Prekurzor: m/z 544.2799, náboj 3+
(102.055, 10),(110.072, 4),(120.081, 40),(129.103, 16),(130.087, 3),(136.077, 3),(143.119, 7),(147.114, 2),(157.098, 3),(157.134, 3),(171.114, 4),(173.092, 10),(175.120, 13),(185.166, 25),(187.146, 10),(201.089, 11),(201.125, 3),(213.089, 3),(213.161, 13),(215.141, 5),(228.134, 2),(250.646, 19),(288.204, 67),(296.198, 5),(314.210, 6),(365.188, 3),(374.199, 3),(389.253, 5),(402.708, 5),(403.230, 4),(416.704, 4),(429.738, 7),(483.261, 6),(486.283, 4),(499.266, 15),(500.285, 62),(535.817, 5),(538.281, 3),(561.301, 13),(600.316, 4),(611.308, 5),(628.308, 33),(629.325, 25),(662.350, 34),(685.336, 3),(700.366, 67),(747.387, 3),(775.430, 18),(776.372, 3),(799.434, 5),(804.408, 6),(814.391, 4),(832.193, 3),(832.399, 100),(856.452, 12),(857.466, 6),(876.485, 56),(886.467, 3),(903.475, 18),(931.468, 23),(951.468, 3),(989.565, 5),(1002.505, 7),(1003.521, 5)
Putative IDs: {"NRIDEFGVAEPDIR": 0.99}
Intensity explained: 69%; Cleavages seen: 10 of 13; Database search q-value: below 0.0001; Protein: Protein translocase subunit SecD (secD, A0A4P6HNP5); Residues whose order the peaks leave open: N1-D4
Peak annotations: 175.12 y(1), 288.20 y(2), 403.23 y(3), 500.29 y(4), 250.65 y(4)²⁺, 629.33 y(5), 700.37 y(6), 799.43 y(7), 856.45 y(8), 1003.52 y(9), 499.27 b(4), 628.31 b(5), 832.40 b(7), 416.70 b(7)²⁺, 931.47 b(8), 1002.51 b(9), 483.26 y(4)-NH3, 814.39 b(7)-H2O, 600.32 a(5), 804.41 a(7), 903.48 a(8), 538.28 precursor-H2O³⁺, 129.10 internal GV-CO, 143.12 internal VA-CO, 157.10 internal GV, 171.11 internal VA, 173.09 internal AE-CO, 201.09 internal AE, 213.09 internal PD, 228.13 internal GVA, 102.06 imm. E, 120.08 imm. F
Likely interfering peptide: VLTLTGDTLR, 2+, precursor 544.82. Ions: 213.16 b(2), 314.21 b(3), 389.25 y(3), 561.30 y(5), 662.35 y(6), 775.43 y(7), 876.49 y(8), 989.57 y(9)

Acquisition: Enzyme used for proteolysis: trypsin. Which instrument and fragmentation? Orbitrap Exploris 480 and HCD.